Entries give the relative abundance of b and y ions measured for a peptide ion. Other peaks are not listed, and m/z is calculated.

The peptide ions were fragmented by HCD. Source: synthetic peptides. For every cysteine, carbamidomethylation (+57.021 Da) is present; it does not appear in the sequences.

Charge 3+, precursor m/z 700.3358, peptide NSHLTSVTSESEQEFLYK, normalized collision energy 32
- 147.113,55 "y1"
- 310.176,100 "y2"
- 339.141,45 "b3"
- 370.190,4 "b7^2"
- 420.714,17 "b8^2"
- 423.260,45 "y3"
- 452.225,47 "b4"
- 528.751,4 "b10^2"
- 553.273,39 "b5"
- 570.329,38 "y4"
- 640.305,43 "b6"
- 699.371,39 "y5"
- 739.373,38 "b7"
- 827.430,29 "y6"
- 840.421,22 "b8"
- 927.453,12 "b9"
- 956.472,20 "y7"
- 1043.504,53 "y8"
- 1056.496,8 "b10"
- 1172.547,12 "y9"
- 1259.579,12 "y10"
- 1272.570,4 "b12"

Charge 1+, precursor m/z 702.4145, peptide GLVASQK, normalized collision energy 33
- 147.113,20 "y1"
- 171.113,37 "b2"
- 270.181,99 "b3"
- 275.171,39 "y2"
- 341.218,33 "b4"
- 362.203,100 "y3"
- 428.250,24 "b5"
- 433.241,81 "y4"
- 532.309,33 "y5"
- 556.309,6 "b6"

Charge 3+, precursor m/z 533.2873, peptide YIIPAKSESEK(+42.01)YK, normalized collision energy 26
- 277.155,25 "b2"
- 310.176,1 "y2"
- 390.239,2 "b3"
- 520.767,5 "y8^2"
- 556.285,4 "y9^2"
- 604.812,100 "y10^2"
- 661.354,82 "y11^2"
- 696.356,2 "y5"
- 717.896,5 "y12^2"
- 825.399,1 "y6"
- 912.431,6 "y7"
- 1040.526,2 "y8"
- 1111.563,2 "y9"
- 1208.616,1 "y10"